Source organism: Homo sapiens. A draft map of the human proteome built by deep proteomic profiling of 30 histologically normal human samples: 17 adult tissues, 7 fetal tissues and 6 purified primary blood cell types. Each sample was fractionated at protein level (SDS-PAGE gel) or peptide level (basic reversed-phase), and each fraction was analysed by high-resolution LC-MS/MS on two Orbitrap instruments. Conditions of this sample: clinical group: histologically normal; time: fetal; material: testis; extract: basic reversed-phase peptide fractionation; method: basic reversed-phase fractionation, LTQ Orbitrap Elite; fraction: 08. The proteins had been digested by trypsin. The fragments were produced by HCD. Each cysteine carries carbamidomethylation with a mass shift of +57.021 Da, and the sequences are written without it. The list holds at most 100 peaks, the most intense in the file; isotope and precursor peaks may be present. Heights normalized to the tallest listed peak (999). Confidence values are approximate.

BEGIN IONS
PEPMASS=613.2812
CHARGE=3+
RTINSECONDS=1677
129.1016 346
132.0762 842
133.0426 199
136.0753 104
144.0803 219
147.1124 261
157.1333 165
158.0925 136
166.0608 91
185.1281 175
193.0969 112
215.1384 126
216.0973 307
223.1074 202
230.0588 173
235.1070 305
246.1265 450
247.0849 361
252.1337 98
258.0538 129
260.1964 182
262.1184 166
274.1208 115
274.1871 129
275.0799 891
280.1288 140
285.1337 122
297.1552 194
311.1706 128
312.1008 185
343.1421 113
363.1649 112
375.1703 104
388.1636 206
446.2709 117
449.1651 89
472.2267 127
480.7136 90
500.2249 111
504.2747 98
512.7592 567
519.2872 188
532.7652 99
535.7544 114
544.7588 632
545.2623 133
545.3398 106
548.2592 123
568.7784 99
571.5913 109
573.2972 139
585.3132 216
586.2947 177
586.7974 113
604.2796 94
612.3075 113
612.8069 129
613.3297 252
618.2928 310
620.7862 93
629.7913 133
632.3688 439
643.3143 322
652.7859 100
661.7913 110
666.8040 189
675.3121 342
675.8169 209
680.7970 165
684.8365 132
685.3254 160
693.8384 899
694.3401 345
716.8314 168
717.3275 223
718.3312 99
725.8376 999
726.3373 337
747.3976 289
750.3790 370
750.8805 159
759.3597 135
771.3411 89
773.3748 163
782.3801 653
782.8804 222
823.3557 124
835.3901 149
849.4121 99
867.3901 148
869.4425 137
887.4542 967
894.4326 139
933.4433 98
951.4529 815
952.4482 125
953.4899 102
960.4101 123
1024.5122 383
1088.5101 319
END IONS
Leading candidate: NCLTNFHGM(ox)DLTRDK
Confidence in the match: confident
Mods: oxidation on M9
Elemental formula: C75H120N24O26S2
Precursor mass error: -1.6 ppm
Cleavages seen: 11 of 14
Residues the ladder does not order: N1-C2, T12-D14
Annotated peaks: y1 = 147.1124 | y4 = 519.2872 | y5 = 632.3688 | y6 = 747.3976 | y7 = 894.4326 | y8 = 951.4529 | y9 = 1088.5101 | y9(2+) = 544.7588 | y10(2+) = 618.2928 | y11(2+) = 675.3121 | y12(2+) = 725.8376 | y13(2+) = 782.3801 | b2 = 275.0799 | b3 = 388.1636 | y1-H2O = 129.1016 | y8-CH4SO = 887.4542 | y8-H2O = 933.4433 | y9-CH4SO = 1024.5122 | y9-CH4SO(2+) = 512.7592 | y9-H2O(2+) = 535.7544 | y10-CH4SO(2+) = 586.2947 | y11-CH4SO(2+) = 643.3143 | y11-NH3(2+) = 666.8040 | y12-CH4SO(2+) = 693.8384 | y12-H2O(2+) = 716.8314 | y12-NH3(2+) = 717.3275 | y13-CH4SO(2+) = 750.3790 | y13-H2O(2+) = 773.3748 | b2-NH3 = 258.0538 | a2 = 247.0849 | internal TNF = 363.1649 | internal CLT = 375.1703 | internal TNFH = 500.2249 | Imm-C(cam) = 133.0426 | y9(2+) isotope = 545.2623 | y10-CH4SO(2+) isotope = 586.7974 | y11(2+) isotope = 675.8169 | y12-CH4SO(2+) isotope = 694.3401 | y12(2+) isotope = 726.3373 | y13-CH4SO(2+) isotope = 750.8805 | y13(2+) isotope = 782.8804 | y8 isotope = 952.4482